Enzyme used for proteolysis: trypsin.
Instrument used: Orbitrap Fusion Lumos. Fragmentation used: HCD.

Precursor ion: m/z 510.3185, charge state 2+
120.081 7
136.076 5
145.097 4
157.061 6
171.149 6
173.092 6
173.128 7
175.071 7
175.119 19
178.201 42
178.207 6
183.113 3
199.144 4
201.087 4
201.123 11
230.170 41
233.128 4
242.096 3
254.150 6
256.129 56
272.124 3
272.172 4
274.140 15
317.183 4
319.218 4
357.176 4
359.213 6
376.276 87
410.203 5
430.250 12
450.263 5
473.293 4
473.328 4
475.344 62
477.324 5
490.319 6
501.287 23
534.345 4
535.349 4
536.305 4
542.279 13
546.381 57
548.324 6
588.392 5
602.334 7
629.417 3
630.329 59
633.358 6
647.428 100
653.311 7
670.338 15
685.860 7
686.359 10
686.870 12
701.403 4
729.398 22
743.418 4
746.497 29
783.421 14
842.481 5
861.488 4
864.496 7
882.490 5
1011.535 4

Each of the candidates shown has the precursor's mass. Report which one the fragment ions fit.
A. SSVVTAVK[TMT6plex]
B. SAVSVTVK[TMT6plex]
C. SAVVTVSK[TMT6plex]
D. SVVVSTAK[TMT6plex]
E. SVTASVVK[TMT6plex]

A

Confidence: secure, 99%
Ions assigned:
376.28  y1
475.34  y2
546.38  y3
647.43  y4
746.50  y5
175.07  b2
274.14  b3
629.42  y4-H2O
157.06  b2-H2O
256.13  b3-H2O
145.10  internal TA-CO
171.15  internal VV-CO
173.09  internal TA
173.13  internal VT-CO
183.11  internal VT-H2O
199.14  internal VV
201.12  internal VT
230.17  whole tag